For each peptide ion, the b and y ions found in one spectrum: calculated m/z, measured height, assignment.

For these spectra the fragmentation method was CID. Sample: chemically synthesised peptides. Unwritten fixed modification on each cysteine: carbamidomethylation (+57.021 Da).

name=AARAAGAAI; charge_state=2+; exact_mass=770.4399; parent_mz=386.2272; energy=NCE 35
132.102 / 25 y1
143.081 / 2 b2
203.139 / 22 y2
274.176 / 1 y3
285.161 / 6 b7 2+
299.183 / 2 b3
320.680 / 52 b8 2+
331.198 / 3 y4
370.220 / 3 b4
441.257 / 7 b5
473.272 / 1 y6
498.278 / 4 b6
569.315 / 43 b7
629.373 / 2 y7
640.353 / 100 b8

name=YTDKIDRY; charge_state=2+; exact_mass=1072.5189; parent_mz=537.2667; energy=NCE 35
182.081 / 5 y1
265.118 / 10 b2
311.166 / 2 b5 2+
338.182 / 33 y2
347.698 / 13 y5 2+
380.145 / 9 b3
405.211 / 31 y6 2+
446.730 / 45 b7 2+
453.209 / 38 y3
455.735 / 100 y7 2+
508.240 / 10 b4
566.293 / 62 y4
621.324 / 13 b5
694.388 / 33 y5
736.351 / 19 b6
809.415 / 54 y6
892.452 / 9 b7
910.463 / 7 y7

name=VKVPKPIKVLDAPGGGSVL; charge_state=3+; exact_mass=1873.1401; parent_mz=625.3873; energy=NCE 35
228.171 / 2 b2
231.170 / 1 y2
327.239 / 1 b3
495.347 / 1 b9 2+
552.387 / 3 b5
586.320 / 3 y7
609.403 / 4 b11 2+
613.361 / 4 y13 2+
644.921 / 6 b12 2+
657.357 / 2 y8
693.448 / 2 b13 2+
721.958 / 1 b14 2+
750.469 / 3 b15 2+
772.384 / 1 y9
774.461 / 8 y16 2+
778.980 / 6 b16 2+
822.496 / 47 b17 2+
823.996 / 25 y17 2+
872.030 / 100 b18 2+

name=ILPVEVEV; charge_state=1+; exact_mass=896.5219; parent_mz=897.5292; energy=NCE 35
324.228 / 1 b3
423.297 / 2 b4
475.240 / 2 y4
552.339 / 12 b5
651.408 / 67 b6
671.361 / 100 y6
780.450 / 61 b7
784.445 / 1 y7

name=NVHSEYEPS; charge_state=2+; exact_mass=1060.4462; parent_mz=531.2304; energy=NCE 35
203.103 / 39 y2
332.145 / 3 y3
474.209 / 2 y8 2+
478.709 / 20 b8 2+
495.209 / 2 y4
567.252 / 2 b5
730.315 / 8 b6
859.358 / 100 b7

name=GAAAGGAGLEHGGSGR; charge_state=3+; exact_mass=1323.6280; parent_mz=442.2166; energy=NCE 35
129.066 / 2 b2
200.103 / 12 b3
271.140 / 17 b4
285.641 / 2 y6 2+
328.162 / 8 b5
350.162 / 2 y7 2+
376.194 / 3 y4
385.183 / 3 b6
406.704 / 3 y8 2+
433.215 / 7 y5
435.215 / 15 y9 2+
456.220 / 3 b7
470.733 / 4 y10 2+
499.244 / 19 y11 2+
513.242 / 1 b8
527.755 / 100 y12 2+
563.273 / 57 y13 2+
570.274 / 1 y6
598.792 / 45 y14 2+

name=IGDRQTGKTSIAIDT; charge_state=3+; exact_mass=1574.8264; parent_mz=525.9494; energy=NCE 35
235.092 / 8 y2
348.177 / 1 y3
428.735 / 2 b8 2+
579.317 / 4 b11 2+
614.836 / 33 b12 2+
671.347 / 100 b6
720.377 / 1 y7
728.369 / 1 b7
728.891 / 57 b14 2+

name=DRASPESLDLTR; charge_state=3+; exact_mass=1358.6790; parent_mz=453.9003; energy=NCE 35
175.119 / 3 y1
252.642 / 2 y4 2+
264.132 / 4 b5 2+
272.135 / 2 b2
276.167 / 18 y2
309.184 / 17 y5 2+
328.654 / 21 b6 2+
343.172 / 1 b3
352.701 / 26 y6 2+
372.170 / 22 b7 2+
389.251 / 31 y3
417.222 / 1 y7 2+
428.712 / 98 b8 2+
430.204 / 22 b4
465.748 / 3 y8 2+
486.225 / 51 b9 2+
504.278 / 100 y4
527.257 / 5 b5
542.767 / 30 b10 2+
544.783 / 2 y10 2+
593.291 / 10 b11 2+
617.362 / 13 y5
622.833 / 2 y11 2+
656.300 / 18 b6
704.394 / 16 y6
743.332 / 15 b7
971.443 / 1 b9

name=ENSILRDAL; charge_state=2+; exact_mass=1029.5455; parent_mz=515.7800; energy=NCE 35
203.139 / 3 y2
244.093 / 4 b2
318.166 / 3 y3
331.125 / 3 b3
394.237 / 3 y7 2+
444.209 / 3 b4
450.233 / 100 b8 2+
451.259 / 7 y8 2+
474.267 / 33 y4
557.293 / 2 b5
587.351 / 49 y5
700.435 / 24 y6
713.394 / 4 b6
787.467 / 14 y7
828.421 / 2 b7
899.458 / 18 b8